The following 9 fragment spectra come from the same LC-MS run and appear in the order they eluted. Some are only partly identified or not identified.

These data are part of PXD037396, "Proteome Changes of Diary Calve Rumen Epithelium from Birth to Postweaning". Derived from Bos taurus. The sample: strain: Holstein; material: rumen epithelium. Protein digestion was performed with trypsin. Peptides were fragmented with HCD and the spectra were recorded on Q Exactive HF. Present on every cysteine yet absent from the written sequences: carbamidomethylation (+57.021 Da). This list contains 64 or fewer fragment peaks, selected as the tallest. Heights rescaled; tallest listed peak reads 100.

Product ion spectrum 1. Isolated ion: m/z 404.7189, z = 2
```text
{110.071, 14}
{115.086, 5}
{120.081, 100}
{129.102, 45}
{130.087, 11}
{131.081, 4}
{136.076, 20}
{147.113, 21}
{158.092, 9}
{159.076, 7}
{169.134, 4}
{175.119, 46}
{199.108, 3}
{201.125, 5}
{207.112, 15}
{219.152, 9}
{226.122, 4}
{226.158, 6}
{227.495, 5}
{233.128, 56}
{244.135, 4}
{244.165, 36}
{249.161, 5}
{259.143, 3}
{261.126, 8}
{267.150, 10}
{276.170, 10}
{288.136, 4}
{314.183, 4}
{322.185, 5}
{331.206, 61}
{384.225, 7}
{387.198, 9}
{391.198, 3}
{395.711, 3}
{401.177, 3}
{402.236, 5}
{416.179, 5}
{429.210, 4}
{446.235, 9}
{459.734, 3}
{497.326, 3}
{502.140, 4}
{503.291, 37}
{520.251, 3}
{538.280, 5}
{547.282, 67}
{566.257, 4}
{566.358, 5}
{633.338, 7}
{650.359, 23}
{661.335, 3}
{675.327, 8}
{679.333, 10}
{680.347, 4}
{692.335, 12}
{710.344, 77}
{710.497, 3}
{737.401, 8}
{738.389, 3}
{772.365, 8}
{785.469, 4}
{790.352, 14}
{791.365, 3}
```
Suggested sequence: ASFVQTR
Match confidence: moderate
Fragment assignments:
immonium F	120.081
a2	131.081
y1-NH3	158.092
b2	159.076
y1	175.119
y2-NH3	259.143
y2	276.170
b3-H2O	288.136
b4-H2O	387.198
precursor-H2O++	395.711
y4	503.291
y5-NH3	633.338
y5	650.359
y6	737.401

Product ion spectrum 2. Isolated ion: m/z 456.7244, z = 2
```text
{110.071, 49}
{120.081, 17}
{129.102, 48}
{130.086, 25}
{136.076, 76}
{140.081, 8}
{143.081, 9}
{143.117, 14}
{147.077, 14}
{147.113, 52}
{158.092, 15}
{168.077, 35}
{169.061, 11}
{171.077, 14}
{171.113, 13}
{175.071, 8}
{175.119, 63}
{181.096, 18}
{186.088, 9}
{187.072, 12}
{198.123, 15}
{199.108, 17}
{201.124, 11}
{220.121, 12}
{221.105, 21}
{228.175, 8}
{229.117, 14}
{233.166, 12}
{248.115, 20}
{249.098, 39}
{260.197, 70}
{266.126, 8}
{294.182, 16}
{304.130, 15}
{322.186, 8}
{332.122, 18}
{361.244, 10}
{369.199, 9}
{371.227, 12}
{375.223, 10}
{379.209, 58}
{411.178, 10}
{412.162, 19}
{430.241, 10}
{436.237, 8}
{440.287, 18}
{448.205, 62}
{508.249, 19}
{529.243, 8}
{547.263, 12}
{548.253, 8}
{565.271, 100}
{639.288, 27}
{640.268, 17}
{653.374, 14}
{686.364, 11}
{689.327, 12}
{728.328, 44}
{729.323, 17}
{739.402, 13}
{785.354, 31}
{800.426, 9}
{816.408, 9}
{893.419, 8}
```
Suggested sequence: not identified

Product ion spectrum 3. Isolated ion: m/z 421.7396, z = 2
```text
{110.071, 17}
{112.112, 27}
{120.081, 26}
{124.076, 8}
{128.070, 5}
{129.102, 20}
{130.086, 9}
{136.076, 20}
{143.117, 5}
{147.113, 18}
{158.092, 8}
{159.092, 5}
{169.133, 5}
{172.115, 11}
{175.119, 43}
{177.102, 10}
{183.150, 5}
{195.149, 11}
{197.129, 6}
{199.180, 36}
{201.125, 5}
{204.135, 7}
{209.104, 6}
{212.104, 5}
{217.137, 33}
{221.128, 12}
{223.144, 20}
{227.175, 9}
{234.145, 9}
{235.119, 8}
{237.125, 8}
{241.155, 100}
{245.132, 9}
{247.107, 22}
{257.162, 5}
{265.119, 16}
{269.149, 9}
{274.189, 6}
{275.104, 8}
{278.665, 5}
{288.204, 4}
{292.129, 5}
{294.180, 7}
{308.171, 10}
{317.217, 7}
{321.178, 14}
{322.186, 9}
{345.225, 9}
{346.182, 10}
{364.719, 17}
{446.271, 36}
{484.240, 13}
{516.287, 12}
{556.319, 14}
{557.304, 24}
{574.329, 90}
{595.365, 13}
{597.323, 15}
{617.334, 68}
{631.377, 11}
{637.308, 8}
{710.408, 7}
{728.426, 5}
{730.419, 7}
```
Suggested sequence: KPPAQSSK
Match confidence: low
Fragment assignments:
y1-H2O	129.102
y1-NH3	130.086
y1	147.113
y2	234.145
y3	321.178
y6	617.334

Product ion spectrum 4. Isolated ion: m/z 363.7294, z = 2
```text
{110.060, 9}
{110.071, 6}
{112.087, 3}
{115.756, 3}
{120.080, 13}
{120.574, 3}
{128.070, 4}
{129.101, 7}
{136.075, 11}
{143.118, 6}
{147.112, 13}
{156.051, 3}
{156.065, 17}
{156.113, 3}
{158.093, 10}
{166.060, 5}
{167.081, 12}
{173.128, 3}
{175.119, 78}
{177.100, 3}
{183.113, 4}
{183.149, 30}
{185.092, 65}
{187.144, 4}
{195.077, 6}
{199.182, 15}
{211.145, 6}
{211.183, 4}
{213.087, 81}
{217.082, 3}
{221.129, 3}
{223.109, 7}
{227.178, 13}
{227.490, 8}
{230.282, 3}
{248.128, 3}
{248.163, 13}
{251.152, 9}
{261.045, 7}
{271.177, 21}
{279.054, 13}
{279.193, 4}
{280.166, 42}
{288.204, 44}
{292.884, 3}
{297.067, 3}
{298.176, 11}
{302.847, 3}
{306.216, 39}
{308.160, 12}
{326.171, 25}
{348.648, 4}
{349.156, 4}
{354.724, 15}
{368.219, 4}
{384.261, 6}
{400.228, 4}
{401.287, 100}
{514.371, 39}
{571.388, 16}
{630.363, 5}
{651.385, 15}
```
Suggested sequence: unassigned

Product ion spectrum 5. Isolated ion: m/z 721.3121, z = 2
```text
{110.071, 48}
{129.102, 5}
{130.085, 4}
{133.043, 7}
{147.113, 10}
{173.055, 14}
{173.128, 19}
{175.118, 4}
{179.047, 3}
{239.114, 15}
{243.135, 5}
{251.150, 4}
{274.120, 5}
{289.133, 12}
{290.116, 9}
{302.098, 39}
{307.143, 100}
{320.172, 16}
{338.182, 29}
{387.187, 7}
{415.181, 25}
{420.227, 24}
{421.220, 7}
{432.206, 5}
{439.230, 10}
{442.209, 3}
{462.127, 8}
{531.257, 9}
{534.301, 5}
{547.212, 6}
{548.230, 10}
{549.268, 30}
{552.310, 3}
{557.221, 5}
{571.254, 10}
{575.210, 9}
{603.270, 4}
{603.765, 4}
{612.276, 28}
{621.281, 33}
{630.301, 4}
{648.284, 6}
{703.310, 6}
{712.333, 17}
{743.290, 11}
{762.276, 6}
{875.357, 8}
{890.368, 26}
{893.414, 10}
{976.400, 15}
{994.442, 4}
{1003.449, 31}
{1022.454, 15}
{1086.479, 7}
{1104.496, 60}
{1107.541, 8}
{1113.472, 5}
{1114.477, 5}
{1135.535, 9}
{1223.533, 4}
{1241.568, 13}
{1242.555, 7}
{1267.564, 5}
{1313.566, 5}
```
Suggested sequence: unidentified

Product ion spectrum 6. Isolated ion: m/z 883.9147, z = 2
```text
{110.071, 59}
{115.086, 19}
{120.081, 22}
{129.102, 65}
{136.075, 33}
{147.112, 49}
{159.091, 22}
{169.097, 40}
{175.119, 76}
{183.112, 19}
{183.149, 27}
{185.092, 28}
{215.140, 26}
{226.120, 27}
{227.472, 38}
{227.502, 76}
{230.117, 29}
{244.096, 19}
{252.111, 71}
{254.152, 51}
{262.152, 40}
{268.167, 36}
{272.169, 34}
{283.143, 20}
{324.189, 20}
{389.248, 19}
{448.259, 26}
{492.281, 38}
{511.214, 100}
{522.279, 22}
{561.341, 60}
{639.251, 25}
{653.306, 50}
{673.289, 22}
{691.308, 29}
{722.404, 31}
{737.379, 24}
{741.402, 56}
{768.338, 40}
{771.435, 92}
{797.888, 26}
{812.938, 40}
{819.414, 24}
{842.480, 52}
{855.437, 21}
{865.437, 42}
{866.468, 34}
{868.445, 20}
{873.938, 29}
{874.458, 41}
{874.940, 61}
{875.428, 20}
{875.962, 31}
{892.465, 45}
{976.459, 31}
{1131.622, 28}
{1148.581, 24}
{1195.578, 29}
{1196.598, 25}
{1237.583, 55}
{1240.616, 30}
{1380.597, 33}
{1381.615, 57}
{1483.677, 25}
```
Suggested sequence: unidentified

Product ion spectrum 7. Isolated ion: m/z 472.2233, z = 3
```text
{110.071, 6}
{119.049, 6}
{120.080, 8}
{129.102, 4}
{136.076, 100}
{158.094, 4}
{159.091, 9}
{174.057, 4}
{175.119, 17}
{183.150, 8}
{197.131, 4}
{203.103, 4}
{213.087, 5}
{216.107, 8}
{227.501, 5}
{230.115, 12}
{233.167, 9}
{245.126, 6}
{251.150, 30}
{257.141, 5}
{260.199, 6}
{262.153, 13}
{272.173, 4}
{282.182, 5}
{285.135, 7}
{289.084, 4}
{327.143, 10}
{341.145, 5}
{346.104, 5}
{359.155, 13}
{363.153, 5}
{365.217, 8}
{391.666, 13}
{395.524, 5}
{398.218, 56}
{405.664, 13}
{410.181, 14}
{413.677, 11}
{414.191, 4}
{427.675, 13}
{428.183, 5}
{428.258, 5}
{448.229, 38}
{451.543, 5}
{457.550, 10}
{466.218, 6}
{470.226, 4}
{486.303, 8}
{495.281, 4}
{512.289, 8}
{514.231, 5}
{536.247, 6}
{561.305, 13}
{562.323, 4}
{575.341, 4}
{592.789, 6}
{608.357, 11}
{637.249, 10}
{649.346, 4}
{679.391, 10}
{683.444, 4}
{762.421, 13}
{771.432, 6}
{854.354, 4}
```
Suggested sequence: unassigned

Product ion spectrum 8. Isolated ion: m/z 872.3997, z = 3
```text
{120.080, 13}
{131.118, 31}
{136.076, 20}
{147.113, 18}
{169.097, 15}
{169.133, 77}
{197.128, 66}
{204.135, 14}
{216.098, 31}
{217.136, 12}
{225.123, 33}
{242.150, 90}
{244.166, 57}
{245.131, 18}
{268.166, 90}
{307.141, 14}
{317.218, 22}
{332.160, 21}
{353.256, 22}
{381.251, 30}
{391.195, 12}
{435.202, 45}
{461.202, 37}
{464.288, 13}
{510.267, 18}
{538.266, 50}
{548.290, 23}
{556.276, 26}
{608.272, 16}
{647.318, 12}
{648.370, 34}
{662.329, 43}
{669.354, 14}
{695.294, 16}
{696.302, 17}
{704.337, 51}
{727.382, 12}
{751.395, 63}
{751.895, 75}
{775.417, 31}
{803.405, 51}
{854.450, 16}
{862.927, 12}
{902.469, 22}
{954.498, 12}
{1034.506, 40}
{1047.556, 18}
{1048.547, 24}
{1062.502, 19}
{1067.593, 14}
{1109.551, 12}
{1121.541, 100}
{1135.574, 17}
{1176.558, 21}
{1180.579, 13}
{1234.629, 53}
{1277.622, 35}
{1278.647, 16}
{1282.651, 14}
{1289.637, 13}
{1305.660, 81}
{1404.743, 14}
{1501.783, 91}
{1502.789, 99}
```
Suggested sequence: unidentified

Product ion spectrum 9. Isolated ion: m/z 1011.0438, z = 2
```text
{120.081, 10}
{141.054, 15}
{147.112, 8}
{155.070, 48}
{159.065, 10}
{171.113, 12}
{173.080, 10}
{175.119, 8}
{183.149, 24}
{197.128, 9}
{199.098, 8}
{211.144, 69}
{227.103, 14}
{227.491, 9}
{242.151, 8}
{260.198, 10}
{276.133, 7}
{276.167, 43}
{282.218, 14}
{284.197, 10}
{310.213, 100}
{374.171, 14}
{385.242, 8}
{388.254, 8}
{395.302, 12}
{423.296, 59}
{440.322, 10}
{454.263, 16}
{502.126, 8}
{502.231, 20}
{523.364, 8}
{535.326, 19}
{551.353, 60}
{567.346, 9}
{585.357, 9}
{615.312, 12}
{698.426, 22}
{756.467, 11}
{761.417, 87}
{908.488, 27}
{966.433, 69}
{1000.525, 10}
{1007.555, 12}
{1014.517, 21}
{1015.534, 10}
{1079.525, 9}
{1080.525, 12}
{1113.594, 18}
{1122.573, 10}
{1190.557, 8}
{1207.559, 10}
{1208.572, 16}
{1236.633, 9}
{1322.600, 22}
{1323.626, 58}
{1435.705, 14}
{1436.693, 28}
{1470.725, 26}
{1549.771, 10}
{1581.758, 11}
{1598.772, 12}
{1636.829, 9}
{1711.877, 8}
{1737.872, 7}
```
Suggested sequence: none found